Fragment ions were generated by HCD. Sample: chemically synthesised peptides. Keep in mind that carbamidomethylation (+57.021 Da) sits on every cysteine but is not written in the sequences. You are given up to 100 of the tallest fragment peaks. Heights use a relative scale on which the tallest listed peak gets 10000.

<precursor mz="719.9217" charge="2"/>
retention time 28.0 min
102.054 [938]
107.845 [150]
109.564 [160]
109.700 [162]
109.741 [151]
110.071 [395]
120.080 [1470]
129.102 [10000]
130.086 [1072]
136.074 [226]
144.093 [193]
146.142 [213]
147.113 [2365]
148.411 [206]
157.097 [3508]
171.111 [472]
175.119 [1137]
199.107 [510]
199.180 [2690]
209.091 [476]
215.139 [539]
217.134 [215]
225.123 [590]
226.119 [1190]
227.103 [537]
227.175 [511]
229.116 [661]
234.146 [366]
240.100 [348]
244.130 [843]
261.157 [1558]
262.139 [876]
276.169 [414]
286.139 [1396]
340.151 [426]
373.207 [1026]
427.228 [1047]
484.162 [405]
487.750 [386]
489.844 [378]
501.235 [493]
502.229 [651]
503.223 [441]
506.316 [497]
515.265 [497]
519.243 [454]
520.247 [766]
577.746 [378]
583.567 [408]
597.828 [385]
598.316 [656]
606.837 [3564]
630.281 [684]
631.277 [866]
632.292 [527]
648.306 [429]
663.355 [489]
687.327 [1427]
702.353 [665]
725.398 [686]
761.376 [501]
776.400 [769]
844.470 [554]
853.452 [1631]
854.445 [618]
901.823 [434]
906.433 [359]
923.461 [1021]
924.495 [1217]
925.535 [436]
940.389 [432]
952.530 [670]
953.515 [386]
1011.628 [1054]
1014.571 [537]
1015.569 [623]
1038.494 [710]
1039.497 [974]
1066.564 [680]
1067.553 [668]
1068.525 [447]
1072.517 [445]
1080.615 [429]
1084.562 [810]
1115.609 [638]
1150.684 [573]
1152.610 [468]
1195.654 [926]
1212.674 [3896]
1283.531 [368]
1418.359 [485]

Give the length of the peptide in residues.
Residue count: 13.

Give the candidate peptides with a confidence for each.
- LLPTGIRAEQVNK | near certain

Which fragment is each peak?
immonium E 102.054, y1-H2O+ 129.102, y1-NH3+ 130.086, y1+ 147.113, a2+ 199.180, b2+ 227.175, y2-NH3+ 244.130, y2+ 261.157, y11-H2O++ 597.828, y11-NH3++ 598.316, y11++ 606.837, y7+ 844.470, y9+ 1014.571, y9+ iso1 1015.569, y10+ 1115.609, y11-NH3+ 1195.654, y11+ 1212.674

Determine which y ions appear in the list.
y1, y2, y7, y9, y10 and y11.

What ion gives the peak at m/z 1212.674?
The ion observed at m/z 1212.674 is y11+. It represents the last 11 residues (PTGIRAEQVNK), charge 1+.

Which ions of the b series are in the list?
b2.